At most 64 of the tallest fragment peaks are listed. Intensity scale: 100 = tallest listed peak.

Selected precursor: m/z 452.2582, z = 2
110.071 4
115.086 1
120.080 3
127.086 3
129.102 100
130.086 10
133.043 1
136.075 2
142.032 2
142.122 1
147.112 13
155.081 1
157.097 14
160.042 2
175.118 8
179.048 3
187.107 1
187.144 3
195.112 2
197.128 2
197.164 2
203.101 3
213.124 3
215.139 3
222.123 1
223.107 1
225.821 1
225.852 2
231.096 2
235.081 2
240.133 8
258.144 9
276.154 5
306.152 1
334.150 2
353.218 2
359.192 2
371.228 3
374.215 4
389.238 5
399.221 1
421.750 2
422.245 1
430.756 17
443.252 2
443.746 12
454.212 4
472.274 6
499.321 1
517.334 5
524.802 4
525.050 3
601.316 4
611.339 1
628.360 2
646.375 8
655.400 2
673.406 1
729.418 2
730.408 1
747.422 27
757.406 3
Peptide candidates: {"[Carbamyl]-ITEKLEK": "90%"}
Mods: carbamylation on the N-terminus
Formula: C39H70N10O14
Calculated mass: 902.5073 Da
Error: -6.0 ppm
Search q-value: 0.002
From protein: SWI/SNF-related matrix-associated actin-dependent regulator of chromatin subfamily A member 4 (SMARCA4, P51532)
Protein positions: 452-458
Protein's organism: Homo sapiens
Fragment annotation: {"a1": 129.102, "y1-NH3": 130.086, "y1": 147.112, "b1": 157.097, "int. TE-CO": 203.101, "int. TE": 231.096, "b2-H2O": 240.133, "b2": 258.144, "y2": 276.154, "a3": 359.192, "y3-H2O": 371.228, "y6++": 374.215, "y3": 389.238, "prec-H2O++": 443.252, "prec-NH3++": 443.746, "int. TEKL": 472.274, "y4-H2O": 499.321, "y4": 517.334, "b5-NH3": 611.339, "b5": 628.360, "y5": 646.375, "y6-H2O": 729.418, "y6": 747.422, "b6": 757.406}

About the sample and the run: The biological material was derived from Homo sapiens. Sample details: strain: Expi293F; material: purified recombinant PBAF complex bound to acetylated nucleosome; treatment: DSS cross-linking with ADP-BeF3. The protease used was trypsin. Instrument: Q Exactive (fragmentation by HCD).